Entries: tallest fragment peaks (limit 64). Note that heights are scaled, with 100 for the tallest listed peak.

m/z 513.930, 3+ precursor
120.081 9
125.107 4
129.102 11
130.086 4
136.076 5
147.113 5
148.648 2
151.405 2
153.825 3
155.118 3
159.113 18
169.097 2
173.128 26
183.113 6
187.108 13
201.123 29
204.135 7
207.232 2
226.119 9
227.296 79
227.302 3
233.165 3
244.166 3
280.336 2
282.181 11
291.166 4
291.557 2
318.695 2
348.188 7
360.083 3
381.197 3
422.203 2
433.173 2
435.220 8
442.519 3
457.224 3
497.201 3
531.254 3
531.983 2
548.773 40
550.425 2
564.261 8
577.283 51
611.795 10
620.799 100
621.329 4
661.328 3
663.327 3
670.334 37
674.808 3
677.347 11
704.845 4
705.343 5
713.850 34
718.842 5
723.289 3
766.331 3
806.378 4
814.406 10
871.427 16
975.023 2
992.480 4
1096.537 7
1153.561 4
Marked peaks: y1 +K 147.113 | y2 +G 204.135 | y3 +S 291.166 | y4 +G 348.188 | y5 +S 435.220 | y6 +E 564.261 | y7 +L 677.347 | y8 +H 814.406 | y9 +G 871.427 | y11 +PQ 1096.537 | y11++ 548.773 | y12 +G 1153.561 | y12++ 577.283 | y13++ +S 620.799 | y14++ +V 670.334 | y15++ +S 713.850 | b2 +LS 201.123 | y1-H2O 129.102 | y1-NH3 130.086 | y2-NH3 187.108 | y13-H2O++ 611.795 | y14-H2O++ 661.328 | y15-H2O++ 704.845 | y15-NH3++ 705.343 | b2-H2O 183.113 | b3-H2O 282.181 | a2 173.128 | PQ internal 226.119
Interpretation: LSVSGPQGHLESGSGK, 99%
PTMs: none
Elemental formula: C64H106N20O24
Calculated monoisotopic mass: 1538.7689 Da
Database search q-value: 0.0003
Taxon: Homo sapiens
Peptide ends: one end was not made by the enzyme
Residues whose order the peaks leave open: P6-Q7

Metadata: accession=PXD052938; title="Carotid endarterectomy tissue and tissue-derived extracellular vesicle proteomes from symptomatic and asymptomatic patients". Species: Homo sapiens. Digested with trypsin. Instrument used: Orbitrap Exploris 480. Fragmentation used: HCD.